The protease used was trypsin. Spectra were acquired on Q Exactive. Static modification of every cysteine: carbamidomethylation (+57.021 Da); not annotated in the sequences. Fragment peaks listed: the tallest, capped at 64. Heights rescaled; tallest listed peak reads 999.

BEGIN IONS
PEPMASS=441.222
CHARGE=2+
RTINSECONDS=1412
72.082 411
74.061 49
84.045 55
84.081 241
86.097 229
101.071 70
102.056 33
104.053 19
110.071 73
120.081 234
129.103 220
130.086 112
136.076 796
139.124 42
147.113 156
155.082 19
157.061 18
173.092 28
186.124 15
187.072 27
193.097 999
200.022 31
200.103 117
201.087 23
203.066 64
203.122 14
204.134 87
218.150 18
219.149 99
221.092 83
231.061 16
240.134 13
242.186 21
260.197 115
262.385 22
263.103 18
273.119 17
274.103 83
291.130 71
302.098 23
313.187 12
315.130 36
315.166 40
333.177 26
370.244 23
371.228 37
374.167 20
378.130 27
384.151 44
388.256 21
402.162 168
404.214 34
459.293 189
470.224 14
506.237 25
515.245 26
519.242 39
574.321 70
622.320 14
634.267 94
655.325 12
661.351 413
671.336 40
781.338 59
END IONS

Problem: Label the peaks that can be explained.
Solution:
84.045  Q-NH3 immonium
84.081  K-NH3 immonium
86.097  L/I immonium
101.071  Q immonium
129.103  y1-H2O
130.086  y1-NH3
136.076  Y immonium
147.113  y1
187.072  internal DA
193.097  a2
200.103  internal AQ
203.066  internal SD
221.092  b2
242.186  y2-H2O
260.197  y2
274.103  internal SDA
313.187  internal AQI
315.130  internal DAQ
370.244  y3-H2O
371.228  y3-NH3
388.256  y3
402.162  internal SDAQ
459.293  y4
574.321  y5
661.351  y6

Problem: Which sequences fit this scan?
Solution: GYSDAQIK
Certainty: almost certain
Other possibilities: none
Probably co-isolated: VFDDAEGK, 2+, precursor 440.71. Ions: y2 204.134, y3 333.177, y4 404.214, y5 519.242, y6 634.267, y7 781.338